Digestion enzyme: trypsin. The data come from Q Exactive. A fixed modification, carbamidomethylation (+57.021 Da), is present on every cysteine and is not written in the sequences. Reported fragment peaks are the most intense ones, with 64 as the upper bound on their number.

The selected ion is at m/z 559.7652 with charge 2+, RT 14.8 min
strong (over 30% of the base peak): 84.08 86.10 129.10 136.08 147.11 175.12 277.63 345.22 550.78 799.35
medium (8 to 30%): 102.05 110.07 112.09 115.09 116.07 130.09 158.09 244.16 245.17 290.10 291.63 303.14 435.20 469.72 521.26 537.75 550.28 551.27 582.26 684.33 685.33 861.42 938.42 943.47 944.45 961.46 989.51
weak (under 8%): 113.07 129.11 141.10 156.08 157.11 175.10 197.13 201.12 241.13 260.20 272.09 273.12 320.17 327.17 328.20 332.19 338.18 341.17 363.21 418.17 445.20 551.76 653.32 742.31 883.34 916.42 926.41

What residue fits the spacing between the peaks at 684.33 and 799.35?
Gap: 115.02 | Match: aspartate (D) | Residue mass: 115.03

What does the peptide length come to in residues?
It contains 9 residues.

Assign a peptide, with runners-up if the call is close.
YRDYGSTTR
Conf.: confident

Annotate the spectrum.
{"imm(R-17)": 112.09, "imm(R)": 129.11, "imm(Y)": 136.08, "y1-18": 157.11, "y1-17": 158.09, "y1": 175.12, "b2-17": 303.14, "b2": 320.17, "b3-17": 418.17, "b3": 435.20, "y8-17^2": 469.72, "y5": 521.26, "y6": 684.33, "b6": 742.31, "y7": 799.35, "b8-18": 926.41, "y8-17": 938.42}

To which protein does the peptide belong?
Uncharacterized protein (MEDL_5060, A0A8S3Q620), residues 73 to 81.

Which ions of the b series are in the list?
b2, b3 and b6.